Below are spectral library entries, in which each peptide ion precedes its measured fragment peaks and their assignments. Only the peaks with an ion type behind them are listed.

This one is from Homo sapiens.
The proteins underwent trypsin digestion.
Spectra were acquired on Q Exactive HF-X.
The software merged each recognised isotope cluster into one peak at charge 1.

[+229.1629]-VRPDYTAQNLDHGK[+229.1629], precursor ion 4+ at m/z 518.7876
101.07 7 imm. Q
110.07 67 imm. H
136.08 10 imm. Y
225.10 5 int(DH-CO)
230.17 22 intact tag
243.17 4 b2++
253.09 5 int(DH)
329.24 3 b1
376.28 17 y1
433.30 100 y2
468.31 8 b2-NH3
472.26 3 b6-H2O++
570.36 80 y3
667.37 6 y4-H2O
680.39 10 b4-NH3
685.38 23 y4
697.42 65 b4
798.47 5 y5
860.48 5 b5
933.54 6 a6
944.51 3 b6-NH3
961.53 22 b6
1004.57 19 a7
1023.54 3 y7-NH3
1032.57 46 b7
1111.61 4 y8
1132.63 25 a8
1160.63 73 b8
1212.65 3 y9
1246.67 15 a9
1274.67 71 b9
1375.72 3 y10
1387.75 6 b10
1485.76 10 b11-NH3
1502.78 35 b11
1639.83 4 b12
Estimated probability: 0.99

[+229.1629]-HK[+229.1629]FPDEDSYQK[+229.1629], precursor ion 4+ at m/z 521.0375
136.08 100 imm. Y
230.17 44 intact tag
376.28 80 y1
487.31 49 y2-NH3
504.33 66 y2
649.39 31 y3-H2O
667.40 83 y3
724.49 35 b2
843.56 31 a3
871.56 69 b3
1083.64 81 b5
1212.68 15 b6
1327.71 100 b7
1386.74 18 a8
1396.73 33 b8-H2O
1414.74 22 b8
Estimated probability: 0.99

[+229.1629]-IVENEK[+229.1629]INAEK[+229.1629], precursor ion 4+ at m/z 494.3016
102.05 19 imm. E
228.13 2 int(IN)
230.17 100 intact tag
244.16 2 y2-H2O++
315.26 10 a1
343.25 31 b1
376.28 48 y1
414.33 2 a2
442.32 34 b2
471.35 4 int(K[+229.1629]I)
487.31 10 y2-H2O
505.32 23 y2
543.37 4 a3
571.36 16 b3
576.35 22 y3
601.35 2 int(NEK[+229.1629])
673.37 6 y4-NH3
685.41 17 b4
690.40 14 y4
786.45 2 y5-NH3
814.45 7 b5
1143.71 29 y6-NH3
1154.68 14 b6-NH3
1160.74 4 y6
1171.71 60 b6
1256.80 5 a7
1284.79 5 b7
1398.84 5 b8
Estimated probability: 0.99

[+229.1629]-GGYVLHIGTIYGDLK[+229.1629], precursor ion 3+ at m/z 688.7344
110.07 100 imm. H
136.08 7 imm. Y
223.16 6 int(LH-CO)
230.17 63 intact tag
251.15 6 int(LH)
287.19 4 b1
376.28 40 y1
479.28 3 a3
489.36 38 y2
507.28 16 b3
578.35 6 a4
588.34 17 b4-H2O
604.39 4 y3
606.35 43 b4
661.40 19 y4
691.44 6 a5
719.43 76 b5
824.47 19 y5
828.49 5 a6
856.49 42 b6
889.50 8 y14++
937.56 4 y6
1026.59 9 b8
1038.61 3 y7
1095.63 12 y8
1109.63 19 b9-H2O
Estimated probability: 0.99

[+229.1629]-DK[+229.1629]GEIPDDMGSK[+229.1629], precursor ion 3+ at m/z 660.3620
102.05 2 imm. E
230.17 45 intact tag
328.11 10 int(PDD)
345.20 5 b1
376.28 19 y1
380.24 2 b3++
463.31 7 y2
489.74 2 y7++
490.24 3 y7++ 13C
520.33 20 y3
544.33 2 int(K[+229.1629]GE)
651.37 18 y4
766.40 14 y5
860.52 24 a4
881.42 8 y6
888.52 100 b4
973.61 31 a5
978.48 36 y7
1001.60 31 b5
1213.68 19 b7
1328.71 31 b8
Estimated probability: 0.99